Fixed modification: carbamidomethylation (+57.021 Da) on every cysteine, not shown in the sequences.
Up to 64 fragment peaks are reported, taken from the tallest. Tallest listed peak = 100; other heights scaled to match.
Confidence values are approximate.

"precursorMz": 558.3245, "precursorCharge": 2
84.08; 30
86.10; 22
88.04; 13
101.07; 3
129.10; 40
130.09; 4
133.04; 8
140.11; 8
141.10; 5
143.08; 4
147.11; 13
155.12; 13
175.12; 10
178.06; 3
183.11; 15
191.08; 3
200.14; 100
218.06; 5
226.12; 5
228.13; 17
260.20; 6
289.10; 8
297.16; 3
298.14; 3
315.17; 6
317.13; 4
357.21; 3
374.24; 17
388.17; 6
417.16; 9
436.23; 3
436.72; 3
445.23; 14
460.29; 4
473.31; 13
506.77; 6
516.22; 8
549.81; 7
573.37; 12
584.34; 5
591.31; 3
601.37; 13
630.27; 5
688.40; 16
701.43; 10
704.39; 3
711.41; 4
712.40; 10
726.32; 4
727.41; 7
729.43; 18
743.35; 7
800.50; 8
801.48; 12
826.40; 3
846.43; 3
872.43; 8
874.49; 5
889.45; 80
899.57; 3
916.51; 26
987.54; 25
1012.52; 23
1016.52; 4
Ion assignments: y1 175.12, y3 460.29, y4 573.37, y5 688.40, y6 801.48, y7 916.51, y8 987.54, b2 200.14, b3 315.17, b2-NH3 183.11, b3-H2O 297.16, b3-NH3 298.14, p-NH3++ 549.81, imm. K-NH3 84.08, imm. L/I 86.10, imm. D 88.04
Sequence: KADIDLTK(prop)R (confidence 0.90)
Modified residues: propionylation on K8
Molecular formula: C48H86N14O16
Calculated monoisotopic mass: 1114.6346 Da
Precursor error: -0.2 ppm
Share of listed intensity explained: 40%
Bond coverage: 7 of 8
From protein: Small ribosomal subunit protein uS13 (RPS18, P62269)
Protein positions: 47-55
Neutral mass: 1114.634 Da

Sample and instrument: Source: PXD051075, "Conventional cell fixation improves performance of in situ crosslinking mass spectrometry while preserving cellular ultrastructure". Organisms in this study: Escherichia coli and Homo sapiens. enzyme=trypsin. Acquired on Orbitrap Eclipse with HCD.